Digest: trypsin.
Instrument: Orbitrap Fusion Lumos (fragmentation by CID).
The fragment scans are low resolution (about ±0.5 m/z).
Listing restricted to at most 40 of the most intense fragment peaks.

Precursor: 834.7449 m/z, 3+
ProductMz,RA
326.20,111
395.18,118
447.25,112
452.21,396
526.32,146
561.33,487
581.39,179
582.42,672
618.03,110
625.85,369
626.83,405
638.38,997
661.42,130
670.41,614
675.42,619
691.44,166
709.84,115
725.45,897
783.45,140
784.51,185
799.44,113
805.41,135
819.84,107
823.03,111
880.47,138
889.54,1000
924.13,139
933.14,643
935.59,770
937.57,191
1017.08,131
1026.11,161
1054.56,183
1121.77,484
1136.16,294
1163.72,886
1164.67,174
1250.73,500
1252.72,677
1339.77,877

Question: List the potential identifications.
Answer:
1) (tmt)-SVTGTPYWMSPEVISGEGYGR - almost certain

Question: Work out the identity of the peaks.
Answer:
b14^2 889.54
y6 638.38
y7 725.45
y11 1163.72
b10 1339.77
b7 935.59
b9 1252.72
y11^2 582.42
b15^2 933.14
b5 675.42
b10^2 670.41
y12 1250.73
b8 1121.77
y4 452.21
y12^2 625.85
b19^2 1136.16
y9 937.57
y14^2 784.51
b18^2 1054.56
y5 581.39
y13^2 691.44
b17^2 1026.11
b12^2 783.45
b15-18^2 924.13
b14-18^2 880.47
b17-18^2 1017.08
b10-18^2 661.42
y3 395.18

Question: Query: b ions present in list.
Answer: b5, b7, b8, b9, b10, b12, b14, b15, b17, b18 and b19.

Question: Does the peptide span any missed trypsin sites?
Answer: Zero.